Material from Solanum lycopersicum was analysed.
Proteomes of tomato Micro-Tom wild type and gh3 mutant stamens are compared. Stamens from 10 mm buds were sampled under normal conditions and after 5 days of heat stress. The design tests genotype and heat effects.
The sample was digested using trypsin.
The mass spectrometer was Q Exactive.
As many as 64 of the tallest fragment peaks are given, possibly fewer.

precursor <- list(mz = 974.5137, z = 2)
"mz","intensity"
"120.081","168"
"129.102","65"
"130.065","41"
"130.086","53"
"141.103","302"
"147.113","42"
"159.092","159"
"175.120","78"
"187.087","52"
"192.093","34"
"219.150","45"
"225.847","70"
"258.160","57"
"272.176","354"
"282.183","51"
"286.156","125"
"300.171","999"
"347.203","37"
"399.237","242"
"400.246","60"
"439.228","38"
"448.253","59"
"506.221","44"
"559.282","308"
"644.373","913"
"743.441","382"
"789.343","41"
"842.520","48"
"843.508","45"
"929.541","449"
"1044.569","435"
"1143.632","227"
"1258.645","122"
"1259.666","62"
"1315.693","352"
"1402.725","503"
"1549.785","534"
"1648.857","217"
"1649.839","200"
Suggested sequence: IWVFSGDVDSVVPVTATR
P(correct): 0.99
Competing matches: nothing close
Formula: C89H138N22O27; Calculated mass: 1947.0102 Da; Explained intensity: 81%; Bond coverage: 14 of 17; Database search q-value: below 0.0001; Protein match: Carboxypeptidase (LOC101260592, A0A3Q7FBF5); Protein positions: 378-395; Taxon: Solanum lycopersicum; Measured neutral mass: 1947.013 Da
Labelled peaks: 120.081 = imm. F, 159.092 = imm. W, 175.120 = y1, 258.160 = y2-H2O, 272.176 = a2, 286.156 = internal WV, 300.171 = b2, 347.203 = y3, 399.237 = b3, 448.253 = y4, 644.373 = y6, 743.441 = y7, 842.520 = y8, 929.541 = y9, 1044.569 = y10, 1143.632 = y11, 1258.645 = y12, 1315.693 = y13, 1402.725 = y14, 1549.785 = y15, 1648.857 = y16